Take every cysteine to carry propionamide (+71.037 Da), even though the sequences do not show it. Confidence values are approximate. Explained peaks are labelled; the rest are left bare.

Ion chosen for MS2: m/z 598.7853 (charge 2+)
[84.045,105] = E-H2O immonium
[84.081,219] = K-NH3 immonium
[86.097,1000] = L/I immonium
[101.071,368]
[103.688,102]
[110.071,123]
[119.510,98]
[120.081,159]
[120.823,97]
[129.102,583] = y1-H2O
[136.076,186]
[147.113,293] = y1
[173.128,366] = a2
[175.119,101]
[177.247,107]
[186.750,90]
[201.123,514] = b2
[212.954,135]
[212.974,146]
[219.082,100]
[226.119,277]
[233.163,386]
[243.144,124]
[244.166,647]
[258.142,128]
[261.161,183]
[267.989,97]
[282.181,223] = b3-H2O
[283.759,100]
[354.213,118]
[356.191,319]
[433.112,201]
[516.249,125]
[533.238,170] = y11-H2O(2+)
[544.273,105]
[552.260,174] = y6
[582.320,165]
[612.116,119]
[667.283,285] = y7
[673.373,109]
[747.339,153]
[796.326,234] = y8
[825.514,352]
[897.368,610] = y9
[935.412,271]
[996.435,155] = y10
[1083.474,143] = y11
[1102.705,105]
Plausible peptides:
#1 LSVTEDGSSSSK: 0.99
Modifications: none; Formula: C47H81N13O23; Monoisotopic mass: 1195.5568 Da; Matched intensity: 46%; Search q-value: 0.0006; Protein match: tRNA pseudouridine synthase Pus10 (PUS10, F1MRD5); Position in protein: 94-105; Species: Bos taurus; Stretches of unproven order: G7-S11

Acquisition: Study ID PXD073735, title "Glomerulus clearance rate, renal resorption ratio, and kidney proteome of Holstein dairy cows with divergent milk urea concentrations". The sample under study is from Bos taurus. The sample: strain: German Holstein; material: kidney cortex and medulla; medium: total mixed ration, 15% crude protein. The protease here was trypsin. Acquisition was done on Q Exactive HF.